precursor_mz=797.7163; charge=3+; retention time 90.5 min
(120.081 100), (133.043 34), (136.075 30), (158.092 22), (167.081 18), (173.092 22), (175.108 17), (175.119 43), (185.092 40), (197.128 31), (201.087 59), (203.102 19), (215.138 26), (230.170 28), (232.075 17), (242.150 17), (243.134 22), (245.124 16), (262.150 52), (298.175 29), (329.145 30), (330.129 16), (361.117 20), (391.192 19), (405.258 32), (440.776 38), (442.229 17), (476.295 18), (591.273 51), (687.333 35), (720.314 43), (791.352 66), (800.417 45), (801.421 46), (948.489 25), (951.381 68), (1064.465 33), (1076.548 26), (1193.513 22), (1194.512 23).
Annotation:
y1 175.119
y2 262.150
y3 391.192
y5 591.273
y6 720.314
y7 791.352
y8 951.381
y9 1064.465
y10 1193.513
b2 203.102
y1-NH3 158.092
y2-NH3 245.124
b2-H2O 185.092
b3-H2O 298.175
a2 175.108
internal-AE-CO 173.092
internal-TL-H2O 197.128
internal-AE 201.087
internal-TL 215.138
internal-C[+57.0215]A 232.075
internal-QL 242.150
internal-EI 243.134
internal-AEQ 329.145
internal-EAE 330.129
internal-C[+57.0215]AE 361.117
internal-LAEQ 442.229
imm C(cam) 133.043
y10 13C 1194.512
Proposed sequence: TTLAEQLQAEIELC[+57.0215]AEAEESR (high)
Modifications: carbamidomethylation on C14
Elemental formula: C98H163N27O40S
Precursor mass error: -0.0 ppm
Share of listed intensity explained: 66%
Backbone bonds with an ion: 10 of 20
Observed mass: 2390.127 Da

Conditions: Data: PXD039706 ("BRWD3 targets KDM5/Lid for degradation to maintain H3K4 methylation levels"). Species of origin: Drosophila melanogaster. Sample details: material: embryos; time: 18-24 h after egg laying; extract: anti-HA immunoprecipitation; mixed conditions: BRWD3-HA IP and Oregon-R control IP, 3 replicates each. Enzymatic digestion was performed using trypsin. Fragmentation was carried out by HCD, with Orbitrap Fusion as the instrument.